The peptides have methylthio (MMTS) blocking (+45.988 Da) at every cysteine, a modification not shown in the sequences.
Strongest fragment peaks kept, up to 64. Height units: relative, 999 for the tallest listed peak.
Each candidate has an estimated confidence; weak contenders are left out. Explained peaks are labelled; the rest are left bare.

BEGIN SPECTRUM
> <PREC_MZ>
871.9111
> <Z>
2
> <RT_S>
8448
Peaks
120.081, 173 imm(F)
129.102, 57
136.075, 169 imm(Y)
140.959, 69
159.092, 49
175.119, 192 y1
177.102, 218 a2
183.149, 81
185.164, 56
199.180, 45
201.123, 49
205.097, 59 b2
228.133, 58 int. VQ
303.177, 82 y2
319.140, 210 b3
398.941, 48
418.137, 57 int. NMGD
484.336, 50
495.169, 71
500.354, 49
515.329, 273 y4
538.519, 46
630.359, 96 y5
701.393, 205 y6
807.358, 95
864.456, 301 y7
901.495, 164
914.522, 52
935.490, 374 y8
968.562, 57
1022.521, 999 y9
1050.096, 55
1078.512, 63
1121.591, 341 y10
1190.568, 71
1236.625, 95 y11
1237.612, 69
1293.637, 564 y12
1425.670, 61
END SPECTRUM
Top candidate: GFNMGDVSAYADLVQR (prob. 99%)
Mods: none
Chemical formula: C75H115N21O25S
Theoretical neutral mass: 1741.8094 Da
Error: -1.0 ppm
Protein match: S-adenosyl-L-methionine-dependent tRNA 4-demethylwyosine synthase (TYW1, Q08960)
Species: Saccharomyces cerevisiae

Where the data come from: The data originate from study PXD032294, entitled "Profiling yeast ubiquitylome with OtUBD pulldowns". Sample: Saccharomyces cerevisiae. The sample: material: whole cell lysate, affinity pulldown eluate; medium: YPD; time: mid-exponential phase. The digestion used trypsin. What were the spectra measured on? Q Exactive.